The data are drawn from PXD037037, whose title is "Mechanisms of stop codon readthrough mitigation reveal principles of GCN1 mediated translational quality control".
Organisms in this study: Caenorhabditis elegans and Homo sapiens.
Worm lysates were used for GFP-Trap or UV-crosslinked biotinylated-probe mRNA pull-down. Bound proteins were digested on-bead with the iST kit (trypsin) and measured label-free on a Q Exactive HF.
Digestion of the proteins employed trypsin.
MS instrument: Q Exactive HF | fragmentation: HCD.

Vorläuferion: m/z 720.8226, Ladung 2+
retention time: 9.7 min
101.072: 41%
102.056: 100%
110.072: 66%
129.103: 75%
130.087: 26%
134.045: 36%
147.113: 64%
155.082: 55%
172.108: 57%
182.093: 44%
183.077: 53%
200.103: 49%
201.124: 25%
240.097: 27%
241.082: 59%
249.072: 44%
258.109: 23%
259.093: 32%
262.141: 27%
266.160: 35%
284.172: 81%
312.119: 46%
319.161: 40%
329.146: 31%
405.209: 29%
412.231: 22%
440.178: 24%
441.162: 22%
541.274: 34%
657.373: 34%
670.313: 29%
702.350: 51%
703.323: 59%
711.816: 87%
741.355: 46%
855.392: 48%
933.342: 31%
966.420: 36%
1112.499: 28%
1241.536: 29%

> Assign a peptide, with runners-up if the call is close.
QAEEQNAEEQHK
Match confidence: 99%

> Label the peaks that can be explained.
imm E = 102.06; prec-H2O++ = 711.82; y(2) = 284.17; y(1)-H2O = 129.10; imm H = 110.07; y(1) = 147.11; internal EE-H2O = 241.08; a(2) = 172.11; b(2)-NH3 = 183.08; b(2) = 200.10; y(7) = 855.39; y(6) = 741.36; b(3)-NH3 = 312.12; b(2)-H2O = 182.09; a(1) = 101.07; y(8)-NH3 = 966.42; y(2)-H2O = 266.16; y(4) = 541.27; internal EE = 259.09; b(3) = 329.15; y(5) = 670.31; y(10) = 1241.54; y(9) = 1112.50; internal EQ-H2O = 240.10; y(1)-NH3 = 130.09; b(4)-H2O = 440.18; internal EQ = 258.11; y(3) = 412.23; b(4)-NH3 = 441.16

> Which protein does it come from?
Si:ch211-1a19.3 (CELE_T20F10.2, O18092, Caenorhabditis elegans), residues 199 to 210.

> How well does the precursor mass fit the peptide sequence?
Theoretical m/z = 720.8211, thus error = +2.0 ppm.

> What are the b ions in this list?
b2 and b3.